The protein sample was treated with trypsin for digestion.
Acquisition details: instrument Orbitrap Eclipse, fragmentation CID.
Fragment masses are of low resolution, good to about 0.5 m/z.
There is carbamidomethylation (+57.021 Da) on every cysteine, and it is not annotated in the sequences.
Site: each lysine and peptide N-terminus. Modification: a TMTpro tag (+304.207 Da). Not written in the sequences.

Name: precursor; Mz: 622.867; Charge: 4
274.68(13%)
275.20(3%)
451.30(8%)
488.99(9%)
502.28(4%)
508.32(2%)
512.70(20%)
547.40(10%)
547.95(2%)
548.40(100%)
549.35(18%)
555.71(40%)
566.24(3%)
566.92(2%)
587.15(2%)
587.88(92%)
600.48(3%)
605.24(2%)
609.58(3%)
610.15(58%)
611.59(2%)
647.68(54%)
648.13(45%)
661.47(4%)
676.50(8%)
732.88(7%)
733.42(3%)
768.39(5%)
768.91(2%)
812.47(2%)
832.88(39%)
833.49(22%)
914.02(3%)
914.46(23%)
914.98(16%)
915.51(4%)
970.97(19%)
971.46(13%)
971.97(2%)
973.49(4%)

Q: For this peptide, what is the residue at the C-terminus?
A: Lysine, symbol K.

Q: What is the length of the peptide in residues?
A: 14 residues.

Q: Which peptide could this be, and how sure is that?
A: EKAEGEVLAEYLPK
ID confidence: 99%
Alternatives: none close

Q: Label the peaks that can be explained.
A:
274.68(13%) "y2^2"
275.20(3%) "?"
451.30(8%) "y1"
488.99(9%) "?"
502.28(4%) "?"
508.32(2%) "?"
512.70(20%) "?"
547.40(10%) "?"
547.95(2%) "?"
548.40(100%) "y2"
549.35(18%) "y2 iso1"
555.71(40%) "?"
566.24(3%) "?"
566.92(2%) "?"
587.15(2%) "?"
587.88(92%) "?"
600.48(3%) "?"
605.24(2%) "?"
609.58(3%) "?"
610.15(58%) "?"
611.59(2%) "?"
647.68(54%) "?"
648.13(45%) "?"
661.47(4%) "y3"
676.50(8%) "b7^2"
732.88(7%) "b8^2"
733.42(3%) "?"
768.39(5%) "?"
768.91(2%) "?"
812.47(2%) "?"
832.88(39%) "b10^2"
833.49(22%) "?"
914.02(3%) "?"
914.46(23%) "b11^2"
914.98(16%) "?"
915.51(4%) "?"
970.97(19%) "b12^2"
971.46(13%) "?"
971.97(2%) "?"
973.49(4%) "?"

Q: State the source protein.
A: Transamidase GatB domain protein (KY5_4329, A0A291QCX2), residues 82 to 95.

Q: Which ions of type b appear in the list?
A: b7, b8, b10, b11 and b12.

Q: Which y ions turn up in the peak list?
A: y1, y2 and y3.